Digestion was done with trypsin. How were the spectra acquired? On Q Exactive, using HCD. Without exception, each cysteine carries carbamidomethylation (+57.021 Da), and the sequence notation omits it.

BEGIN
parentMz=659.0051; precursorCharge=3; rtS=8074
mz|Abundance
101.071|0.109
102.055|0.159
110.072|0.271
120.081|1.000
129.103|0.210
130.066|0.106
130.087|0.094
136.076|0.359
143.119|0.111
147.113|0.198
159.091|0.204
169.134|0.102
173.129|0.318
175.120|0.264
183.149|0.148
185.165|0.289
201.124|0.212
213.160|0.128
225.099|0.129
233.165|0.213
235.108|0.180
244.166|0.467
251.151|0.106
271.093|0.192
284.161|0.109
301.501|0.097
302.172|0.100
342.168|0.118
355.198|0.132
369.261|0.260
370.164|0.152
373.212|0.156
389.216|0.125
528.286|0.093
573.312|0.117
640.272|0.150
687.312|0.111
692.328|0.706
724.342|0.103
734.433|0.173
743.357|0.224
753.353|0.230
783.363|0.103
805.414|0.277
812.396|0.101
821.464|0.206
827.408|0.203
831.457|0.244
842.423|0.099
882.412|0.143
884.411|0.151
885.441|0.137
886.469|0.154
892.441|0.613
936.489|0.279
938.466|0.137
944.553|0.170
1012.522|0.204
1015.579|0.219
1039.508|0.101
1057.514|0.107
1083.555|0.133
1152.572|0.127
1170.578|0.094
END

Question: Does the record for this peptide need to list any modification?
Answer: Yes, the following: deamidation on N10.

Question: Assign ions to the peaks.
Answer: [(147.11, "y(1) +K"), (244.17, "y(2) +P"), (373.21, "y(3) +E"), (692.33, "y(6) +GFD"), (805.41, "y(7) +L"), (892.44, "y(8) +S"), (1039.51, "y(9) +F"), (938.47, "y(18)^2"), (213.16, "b(2) +VL"), (369.26, "b(3) +R"), (734.43, "b(8)"), (821.46, "b(9) +S"), (936.49, "b(10) +N[Deamidated]"), (1083.56, "b(11) +F"), (1170.58, "b(12) +S"), (129.10, "y(1)-H2O"), (130.09, "y(1)-NH3"), (355.20, "y(3)-H2O"), (1152.57, "b(12)-H2O"), (185.17, "a(2)"), (173.13, "int. SL-CO"), (201.12, "int. SL"), (235.11, "int. FS"), (102.06, "immonium E"), (120.08, "immonium F")]

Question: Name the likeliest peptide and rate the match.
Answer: VLRPPGGGSN[Deamidated]FSLGFDEPK (confidence 0.99)

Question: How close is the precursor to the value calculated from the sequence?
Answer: Error +4.4 ppm vs. calculated m/z 659.0022.

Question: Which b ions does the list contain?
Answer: b2, b3, b8, b9, b10, b11 and b12.